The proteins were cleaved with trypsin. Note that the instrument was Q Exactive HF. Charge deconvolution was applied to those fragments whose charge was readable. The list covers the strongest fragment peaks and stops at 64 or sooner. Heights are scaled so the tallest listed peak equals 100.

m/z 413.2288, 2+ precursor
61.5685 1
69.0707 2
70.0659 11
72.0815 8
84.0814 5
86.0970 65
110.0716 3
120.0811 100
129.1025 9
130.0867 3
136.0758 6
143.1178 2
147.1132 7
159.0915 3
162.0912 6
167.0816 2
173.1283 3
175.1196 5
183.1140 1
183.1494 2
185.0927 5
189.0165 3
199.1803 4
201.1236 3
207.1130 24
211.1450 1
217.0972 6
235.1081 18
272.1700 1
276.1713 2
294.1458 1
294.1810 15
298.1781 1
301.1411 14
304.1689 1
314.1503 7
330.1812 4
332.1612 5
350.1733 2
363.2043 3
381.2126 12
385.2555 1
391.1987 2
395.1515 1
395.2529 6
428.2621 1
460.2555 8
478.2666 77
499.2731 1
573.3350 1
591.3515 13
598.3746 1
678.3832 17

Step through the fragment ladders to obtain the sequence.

Since the precursor at m/z 413.2288 has charge 2+, its neutral mass is 824.443 Da.

y ions, from the C-terminus, starting at water plus a proton (19.018):
y1 147.1132: +128.0954 = K
y2 294.1810: +147.0678 = F
y3 381.2126: +87.0316 = S
y4 478.2666: +97.0540 = P
y5 591.3515: +113.0849 = L/I
y6 678.3832: +87.0317 = S
Interval from the last y ion to the full peptide (MH+): 147.07 = F

The peptide comes out as FSIPSFK, calculated mass 824.443 Da. The ladders do not distinguish L from I.

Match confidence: high
Matched peaks: immonium P 70.0659; immonium K-NH3 84.0814; immonium L/I 86.0970; immonium F 120.0811; y1-H2O+ 129.1025; y1-NH3+ 130.0867; y1+ 147.1132; int. PS-H2O 167.0816; int. SI-CO 173.1283; int. SI-H2O 183.1140; int. IP-CO 183.1494; int. PS 185.0927; int. SI 201.1236; a2+ 207.1130; int. IP 211.1450; b2-H2O+ 217.0972; b2+ 235.1081; y2-H2O+ 276.1713; y2+ 294.1810; int. SIP 298.1781; int. PSF-H2O 314.1503; b3-H2O+ 330.1812; int. PSF 332.1612; y3-H2O+ 363.2043; y3+ 381.2126; y4-H2O+ 460.2555; y4+ 478.2666; y5-H2O+ 573.3350; y5+ 591.3515; y6+ 678.3832